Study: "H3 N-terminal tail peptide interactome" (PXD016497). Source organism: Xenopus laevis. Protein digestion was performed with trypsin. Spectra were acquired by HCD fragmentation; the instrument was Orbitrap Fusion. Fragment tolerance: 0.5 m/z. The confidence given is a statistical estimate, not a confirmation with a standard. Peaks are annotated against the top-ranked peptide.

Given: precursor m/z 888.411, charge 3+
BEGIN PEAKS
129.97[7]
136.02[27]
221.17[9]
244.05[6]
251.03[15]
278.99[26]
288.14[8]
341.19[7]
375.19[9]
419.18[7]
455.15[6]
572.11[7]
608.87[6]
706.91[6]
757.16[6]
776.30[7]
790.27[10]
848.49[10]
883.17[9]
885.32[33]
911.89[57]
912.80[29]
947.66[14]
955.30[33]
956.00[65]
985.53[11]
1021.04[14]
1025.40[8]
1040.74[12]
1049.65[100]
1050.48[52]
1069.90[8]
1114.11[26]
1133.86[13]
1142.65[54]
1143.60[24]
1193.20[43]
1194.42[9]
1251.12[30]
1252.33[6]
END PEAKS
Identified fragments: 129.97: y1-NH3, 136.02: immonium Y, 251.03: a2, 278.99: b2, 419.18: b4-H2O, 885.32: b16++, 911.89: y15++, 955.30: y16++, 1021.04: y17++, 1040.74: y18-H2O++ or b18++, 1049.65: y18++, 1114.11: y19++, 1133.86: y20-H2O++ or y20-NH3++, 1142.65: y20++, 1193.20: y21++
Proposed peptides: {"YDTGEGMSPLAQMEEERREHVAK": "90%"}
Modifications: none
Formula: C110H175N33O40S2
Explained intensity: 56%
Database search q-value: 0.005
Neutral mass: 2662.211 Da
Residues whose order the peaks leave open: Y1-D2, P9-E16, R17-K23